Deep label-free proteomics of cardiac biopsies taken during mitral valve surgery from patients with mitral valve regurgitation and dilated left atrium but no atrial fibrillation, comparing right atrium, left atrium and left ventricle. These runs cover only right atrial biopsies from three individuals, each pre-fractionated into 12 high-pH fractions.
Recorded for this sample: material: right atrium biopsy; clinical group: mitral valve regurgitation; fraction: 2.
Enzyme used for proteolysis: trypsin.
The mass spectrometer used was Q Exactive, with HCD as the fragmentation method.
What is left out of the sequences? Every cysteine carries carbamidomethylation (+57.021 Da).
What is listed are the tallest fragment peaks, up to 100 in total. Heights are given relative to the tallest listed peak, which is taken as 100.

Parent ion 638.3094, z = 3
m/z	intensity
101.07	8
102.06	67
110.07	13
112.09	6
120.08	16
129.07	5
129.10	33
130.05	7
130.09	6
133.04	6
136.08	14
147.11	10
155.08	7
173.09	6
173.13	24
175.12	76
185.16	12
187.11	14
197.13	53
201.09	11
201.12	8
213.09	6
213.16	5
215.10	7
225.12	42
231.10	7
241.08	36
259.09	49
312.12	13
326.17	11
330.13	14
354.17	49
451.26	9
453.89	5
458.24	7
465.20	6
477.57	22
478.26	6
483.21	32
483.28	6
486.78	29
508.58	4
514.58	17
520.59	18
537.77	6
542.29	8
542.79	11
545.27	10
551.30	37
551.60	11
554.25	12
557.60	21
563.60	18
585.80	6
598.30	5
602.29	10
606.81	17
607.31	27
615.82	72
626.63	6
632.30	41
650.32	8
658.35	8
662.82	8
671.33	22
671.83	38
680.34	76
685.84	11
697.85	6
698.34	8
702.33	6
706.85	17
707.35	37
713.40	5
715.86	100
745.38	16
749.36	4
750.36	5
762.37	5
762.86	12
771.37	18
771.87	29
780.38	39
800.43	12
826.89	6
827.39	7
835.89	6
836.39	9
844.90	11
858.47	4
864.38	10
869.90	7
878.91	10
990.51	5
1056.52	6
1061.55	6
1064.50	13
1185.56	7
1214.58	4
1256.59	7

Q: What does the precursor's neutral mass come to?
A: Evaluating 3 × (m/z − 1.00728) gives 1911.906 Da.

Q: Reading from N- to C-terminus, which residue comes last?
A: R (arginine).

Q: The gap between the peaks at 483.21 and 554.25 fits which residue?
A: The peaks are 71.04 apart, matching alanine (A) with residue mass 71.04.

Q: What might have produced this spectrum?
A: [-17.0265]-QLEEAEEEASRAQAGRR
Confidence in the match: 99%
Next best: none close

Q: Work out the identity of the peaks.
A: 715.86 is y_13++; 680.34 is y_12++; 175.12 is y_1; 615.82 is y_11++; 102.06 is immonium E; 197.13 is a_2; 259.09 is int(EE); 354.17 is b_3; 225.12 is b_2; 632.30 is p-H2O+++; 780.38 is y_14++; 671.83 is y_12-NH3++; 551.30 is y_10++; 707.35 is y_13-NH3++; 241.08 is int(EE-H2O); 483.21 is b_4; 771.87 is y_14-NH3++; 486.78 is y_9++; 607.31 is y_11-NH3++; 671.33 is y_12-H2O++; 520.59 is y_14+++; 771.37 is y_14-H2O++; 563.60 is y_15+++; 706.85 is y_13-H2O++; 606.81 is y_11-H2O++; 330.13 is int(EEA); 312.12 is int(EEA-H2O); 554.25 is b_5; 326.17 is a_3; 844.90 is y_15++; 201.09 is int(EA); 542.79 is y_10-NH3++; 451.26 is y_8++; 836.39 is y_15-NH3++; 542.29 is y_10-H2O++; 101.07 is immonium Q; 231.10 is int(EE-CO); 869.90 is b_16++; 173.09 is int(EA-CO); 478.26 is y_9-NH3++; 112.09 is immonium R-NH3; 835.89 is y_15-H2O++; 465.20 is b_4-H2O; 129.07 is int(AG)